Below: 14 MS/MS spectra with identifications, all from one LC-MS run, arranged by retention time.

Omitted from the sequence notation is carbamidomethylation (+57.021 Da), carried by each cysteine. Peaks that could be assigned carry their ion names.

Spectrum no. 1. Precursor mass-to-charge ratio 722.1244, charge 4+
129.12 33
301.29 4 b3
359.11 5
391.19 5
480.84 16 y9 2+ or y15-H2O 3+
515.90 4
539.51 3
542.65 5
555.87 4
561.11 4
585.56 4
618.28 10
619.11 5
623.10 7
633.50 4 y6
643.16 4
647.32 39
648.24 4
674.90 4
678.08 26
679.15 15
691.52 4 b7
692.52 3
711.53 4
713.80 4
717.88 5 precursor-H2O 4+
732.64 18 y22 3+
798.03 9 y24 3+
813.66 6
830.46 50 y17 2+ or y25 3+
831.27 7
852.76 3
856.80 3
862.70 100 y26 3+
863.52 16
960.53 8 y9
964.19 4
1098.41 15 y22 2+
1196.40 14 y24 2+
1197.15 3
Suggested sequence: TAKPPPVPPANRSDKGPGSAPETATTQGR - high, 90%
Share of listed intensity explained: 51%
Organism: Methylorubrum extorquens

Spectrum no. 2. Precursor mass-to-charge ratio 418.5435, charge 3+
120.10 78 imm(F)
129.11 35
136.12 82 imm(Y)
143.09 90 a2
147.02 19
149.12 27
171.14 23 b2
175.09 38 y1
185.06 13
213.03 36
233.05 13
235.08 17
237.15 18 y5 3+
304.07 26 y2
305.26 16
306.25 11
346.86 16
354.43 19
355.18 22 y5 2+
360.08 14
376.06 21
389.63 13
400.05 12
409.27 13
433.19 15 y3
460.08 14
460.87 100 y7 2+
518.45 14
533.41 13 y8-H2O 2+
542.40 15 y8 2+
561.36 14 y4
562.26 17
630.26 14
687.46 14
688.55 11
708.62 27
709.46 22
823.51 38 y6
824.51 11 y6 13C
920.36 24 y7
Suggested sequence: AVYPDFKEER - very high, 99%
Share of listed intensity explained: 59%

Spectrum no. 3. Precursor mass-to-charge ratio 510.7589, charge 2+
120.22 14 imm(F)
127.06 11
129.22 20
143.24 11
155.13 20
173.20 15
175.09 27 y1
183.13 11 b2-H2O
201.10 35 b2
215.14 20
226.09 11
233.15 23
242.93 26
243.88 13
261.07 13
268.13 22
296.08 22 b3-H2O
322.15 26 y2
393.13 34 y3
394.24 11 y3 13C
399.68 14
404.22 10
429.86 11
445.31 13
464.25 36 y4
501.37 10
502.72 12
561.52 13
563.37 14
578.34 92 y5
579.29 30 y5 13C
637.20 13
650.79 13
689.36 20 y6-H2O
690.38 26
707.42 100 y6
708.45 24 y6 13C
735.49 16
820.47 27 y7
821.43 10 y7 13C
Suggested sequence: EAIENAAFR - very high, 99%
Share of listed intensity explained: 58%

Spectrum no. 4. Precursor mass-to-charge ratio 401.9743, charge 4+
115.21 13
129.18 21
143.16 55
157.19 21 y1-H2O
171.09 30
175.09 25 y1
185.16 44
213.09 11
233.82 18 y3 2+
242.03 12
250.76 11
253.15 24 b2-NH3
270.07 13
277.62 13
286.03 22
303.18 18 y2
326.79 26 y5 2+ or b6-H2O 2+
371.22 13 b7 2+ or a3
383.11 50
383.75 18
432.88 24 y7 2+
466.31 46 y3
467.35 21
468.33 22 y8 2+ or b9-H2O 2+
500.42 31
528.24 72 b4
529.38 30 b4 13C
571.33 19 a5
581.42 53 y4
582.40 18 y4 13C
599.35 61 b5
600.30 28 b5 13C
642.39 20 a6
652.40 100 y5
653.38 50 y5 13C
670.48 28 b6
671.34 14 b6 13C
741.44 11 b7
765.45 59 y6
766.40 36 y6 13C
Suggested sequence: LREEAAAVLADYKR - very high, 99%
Share of listed intensity explained: 70%
Organism: Methylorubrum extorquens

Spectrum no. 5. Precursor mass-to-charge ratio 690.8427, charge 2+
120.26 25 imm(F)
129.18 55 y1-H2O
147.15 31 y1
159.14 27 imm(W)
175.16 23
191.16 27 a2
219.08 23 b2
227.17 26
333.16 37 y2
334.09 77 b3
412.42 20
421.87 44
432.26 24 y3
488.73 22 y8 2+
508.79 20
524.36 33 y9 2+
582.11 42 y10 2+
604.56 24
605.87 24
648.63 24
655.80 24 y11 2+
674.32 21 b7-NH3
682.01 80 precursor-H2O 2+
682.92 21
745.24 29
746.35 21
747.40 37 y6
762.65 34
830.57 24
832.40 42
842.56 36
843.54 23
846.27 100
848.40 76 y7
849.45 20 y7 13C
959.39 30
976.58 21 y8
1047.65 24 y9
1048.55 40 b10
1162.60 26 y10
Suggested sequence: AFDAKTGEEVWK - very high, 99%
Share of listed intensity explained: 58%

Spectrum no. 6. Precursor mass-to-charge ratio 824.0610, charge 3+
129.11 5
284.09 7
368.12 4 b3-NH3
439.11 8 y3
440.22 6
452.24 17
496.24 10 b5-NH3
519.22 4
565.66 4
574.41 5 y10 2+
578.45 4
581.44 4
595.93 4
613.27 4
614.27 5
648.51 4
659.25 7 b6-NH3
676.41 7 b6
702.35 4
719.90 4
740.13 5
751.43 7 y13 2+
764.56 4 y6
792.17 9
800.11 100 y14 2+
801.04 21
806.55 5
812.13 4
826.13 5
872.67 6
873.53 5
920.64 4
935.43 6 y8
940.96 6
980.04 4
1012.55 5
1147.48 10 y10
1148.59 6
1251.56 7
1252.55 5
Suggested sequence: QQQAGYPVPPQEPDNGPIDYTR - high, 90%
Share of listed intensity explained: 50%

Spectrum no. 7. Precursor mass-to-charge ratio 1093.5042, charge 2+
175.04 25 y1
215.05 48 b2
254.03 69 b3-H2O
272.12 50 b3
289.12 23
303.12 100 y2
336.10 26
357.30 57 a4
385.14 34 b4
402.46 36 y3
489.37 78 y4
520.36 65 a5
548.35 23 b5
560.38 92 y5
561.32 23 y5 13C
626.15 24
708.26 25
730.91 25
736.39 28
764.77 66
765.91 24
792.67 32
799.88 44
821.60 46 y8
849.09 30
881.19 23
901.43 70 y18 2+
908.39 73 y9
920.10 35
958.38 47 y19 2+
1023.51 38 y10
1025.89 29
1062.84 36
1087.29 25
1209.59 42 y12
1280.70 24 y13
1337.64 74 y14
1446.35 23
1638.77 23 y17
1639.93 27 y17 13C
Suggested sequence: LTGLYGDEGADADSGGFASVQR - very high, 99%
Share of listed intensity explained: 69%

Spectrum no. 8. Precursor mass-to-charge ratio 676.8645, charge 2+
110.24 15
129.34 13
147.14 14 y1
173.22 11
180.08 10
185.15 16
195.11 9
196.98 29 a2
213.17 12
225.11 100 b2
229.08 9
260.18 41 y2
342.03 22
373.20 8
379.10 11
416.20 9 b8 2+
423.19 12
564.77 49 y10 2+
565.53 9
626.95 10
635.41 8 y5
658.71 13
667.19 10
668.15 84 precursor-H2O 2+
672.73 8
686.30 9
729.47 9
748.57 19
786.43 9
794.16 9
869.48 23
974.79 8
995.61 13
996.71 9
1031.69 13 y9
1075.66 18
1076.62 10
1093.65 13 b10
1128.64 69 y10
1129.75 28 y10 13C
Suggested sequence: HSPPDLAIFDIK - very high, 99%
Share of listed intensity explained: 58%
Organism: Methylorubrum extorquens

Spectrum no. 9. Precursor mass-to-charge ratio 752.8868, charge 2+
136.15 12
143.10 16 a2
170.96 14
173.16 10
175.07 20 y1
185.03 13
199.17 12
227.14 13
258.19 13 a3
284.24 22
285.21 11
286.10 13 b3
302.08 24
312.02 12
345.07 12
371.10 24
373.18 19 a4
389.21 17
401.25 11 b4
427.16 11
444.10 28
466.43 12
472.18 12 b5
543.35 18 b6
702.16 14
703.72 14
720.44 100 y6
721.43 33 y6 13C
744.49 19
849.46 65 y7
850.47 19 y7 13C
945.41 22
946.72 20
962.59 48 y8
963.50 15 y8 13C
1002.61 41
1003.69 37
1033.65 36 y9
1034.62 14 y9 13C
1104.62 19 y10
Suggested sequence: VADDAALEPLFTSR - very high, 99%
Share of listed intensity explained: 53%
Organism: Methylorubrum extorquens

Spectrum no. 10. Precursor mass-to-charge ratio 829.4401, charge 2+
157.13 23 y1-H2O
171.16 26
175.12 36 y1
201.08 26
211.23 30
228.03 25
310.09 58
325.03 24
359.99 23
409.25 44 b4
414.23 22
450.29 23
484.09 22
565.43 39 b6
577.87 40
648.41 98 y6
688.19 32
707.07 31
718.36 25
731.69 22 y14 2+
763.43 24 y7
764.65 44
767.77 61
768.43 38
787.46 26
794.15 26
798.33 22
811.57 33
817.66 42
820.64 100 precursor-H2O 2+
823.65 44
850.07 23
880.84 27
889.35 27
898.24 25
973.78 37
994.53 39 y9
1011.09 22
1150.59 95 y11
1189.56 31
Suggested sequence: VPLVVGVACDPGTFAR - very high, 99%
Share of listed intensity explained: 36%

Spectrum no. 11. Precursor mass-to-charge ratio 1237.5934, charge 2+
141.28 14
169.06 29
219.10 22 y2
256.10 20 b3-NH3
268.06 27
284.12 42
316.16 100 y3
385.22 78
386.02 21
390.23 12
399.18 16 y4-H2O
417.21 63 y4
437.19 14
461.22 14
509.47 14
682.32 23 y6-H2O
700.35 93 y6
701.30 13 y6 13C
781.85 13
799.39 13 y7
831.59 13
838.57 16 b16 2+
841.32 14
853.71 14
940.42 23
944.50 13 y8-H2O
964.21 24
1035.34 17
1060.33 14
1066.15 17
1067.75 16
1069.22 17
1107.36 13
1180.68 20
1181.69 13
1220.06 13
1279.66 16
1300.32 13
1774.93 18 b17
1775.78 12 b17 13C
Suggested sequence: GSQLSWGQRPAATGDYVPWTPAE - high, 90%
Share of listed intensity explained: 44%

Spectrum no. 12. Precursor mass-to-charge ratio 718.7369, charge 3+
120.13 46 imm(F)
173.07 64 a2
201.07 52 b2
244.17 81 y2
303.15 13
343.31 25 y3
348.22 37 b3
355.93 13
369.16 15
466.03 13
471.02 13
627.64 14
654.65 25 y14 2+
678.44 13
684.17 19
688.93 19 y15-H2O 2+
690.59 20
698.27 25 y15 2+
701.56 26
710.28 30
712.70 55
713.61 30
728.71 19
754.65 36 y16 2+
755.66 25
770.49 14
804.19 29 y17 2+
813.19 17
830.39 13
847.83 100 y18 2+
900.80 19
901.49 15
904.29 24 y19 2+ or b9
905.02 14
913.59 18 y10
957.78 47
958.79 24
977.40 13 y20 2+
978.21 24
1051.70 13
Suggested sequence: SLFISVLSGSLHGSGNGVVVPK - very high, 99%
Share of listed intensity explained: 53%

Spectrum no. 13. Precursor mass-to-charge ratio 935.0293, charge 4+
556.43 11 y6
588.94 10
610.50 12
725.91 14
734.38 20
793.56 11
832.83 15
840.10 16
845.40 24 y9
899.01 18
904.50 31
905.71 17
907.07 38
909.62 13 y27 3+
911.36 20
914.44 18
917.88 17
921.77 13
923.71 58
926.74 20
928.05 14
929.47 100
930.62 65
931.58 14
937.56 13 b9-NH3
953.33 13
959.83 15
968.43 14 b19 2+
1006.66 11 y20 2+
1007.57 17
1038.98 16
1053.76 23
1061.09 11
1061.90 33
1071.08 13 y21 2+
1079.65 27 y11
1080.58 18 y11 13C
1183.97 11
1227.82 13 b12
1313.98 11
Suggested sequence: NRLASIALDGTDVASIKPLLKGPTLLAYSSDPVAAAK - high, 90%
Share of listed intensity explained: 18%
Organism: Methylorubrum extorquens

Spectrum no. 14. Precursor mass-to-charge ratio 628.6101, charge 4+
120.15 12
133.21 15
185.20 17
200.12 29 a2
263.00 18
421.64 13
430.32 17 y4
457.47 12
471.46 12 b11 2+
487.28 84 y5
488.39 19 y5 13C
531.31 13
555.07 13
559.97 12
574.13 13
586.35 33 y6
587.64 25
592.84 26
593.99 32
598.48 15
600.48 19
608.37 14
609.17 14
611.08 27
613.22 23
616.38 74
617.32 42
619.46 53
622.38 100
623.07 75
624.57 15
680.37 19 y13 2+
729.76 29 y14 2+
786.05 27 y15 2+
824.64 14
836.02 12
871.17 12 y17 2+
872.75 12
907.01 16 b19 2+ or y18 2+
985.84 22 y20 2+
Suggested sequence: NLGSGLGTAAVIVLDKSTDIVGAIAR - high, 90%
Share of listed intensity explained: 30%
Organism: Methylorubrum extorquens

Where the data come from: The material is from Methylorubrum extorquens PA1. Conditions of this sample: strain: PA1; material: bacterial cells; setting: in planta (Arabidopsis thaliana phyllosphere). Proteolytic enzyme: trypsin. Fragmentation by HCD; spectra measured on Orbitrap Fusion. The fragment scans are low resolution (about ±0.5 m/z).